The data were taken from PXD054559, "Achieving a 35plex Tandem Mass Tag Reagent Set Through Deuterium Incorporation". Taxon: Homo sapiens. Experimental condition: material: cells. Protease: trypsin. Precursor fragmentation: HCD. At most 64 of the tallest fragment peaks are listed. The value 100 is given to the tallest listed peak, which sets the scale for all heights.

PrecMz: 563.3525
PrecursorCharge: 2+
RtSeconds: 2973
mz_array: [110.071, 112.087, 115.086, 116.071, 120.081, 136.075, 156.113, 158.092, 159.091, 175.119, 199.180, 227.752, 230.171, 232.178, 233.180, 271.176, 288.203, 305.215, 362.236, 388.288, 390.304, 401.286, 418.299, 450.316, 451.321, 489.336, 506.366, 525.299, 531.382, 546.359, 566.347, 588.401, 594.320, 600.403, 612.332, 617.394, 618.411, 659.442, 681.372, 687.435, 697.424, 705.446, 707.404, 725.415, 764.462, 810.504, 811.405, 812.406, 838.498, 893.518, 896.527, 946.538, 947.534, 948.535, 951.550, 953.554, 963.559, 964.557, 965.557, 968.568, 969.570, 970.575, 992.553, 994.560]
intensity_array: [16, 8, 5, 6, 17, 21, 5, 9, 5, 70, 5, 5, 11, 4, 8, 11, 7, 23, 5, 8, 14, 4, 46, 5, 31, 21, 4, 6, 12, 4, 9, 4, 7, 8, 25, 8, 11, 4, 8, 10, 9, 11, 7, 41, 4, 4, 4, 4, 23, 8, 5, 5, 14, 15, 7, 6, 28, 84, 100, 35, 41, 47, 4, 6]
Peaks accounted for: 175.12 y1, 288.20 y2, 401.29 y3, 764.46 y6, 362.24 b1, 525.30 b2, 612.33 b3, 725.42 b4, 838.50 b5, 158.09 y1-NH3, 271.18 y2-NH3, 594.32 b3-H2O, 707.40 b4-H2O, 697.42 a4, 810.50 a5, 112.09 imm R-NH3, 136.08 imm Y, 305.22 intact tag
Candidates:
- [+304.2071]-GYSLLIR: 0.99
Mass error: +2.3 ppm
From protein: Mitochondrial ribonuclease P catalytic subunit (PRORP, O15091)
Position in protein: 212-218
Species: Homo sapiens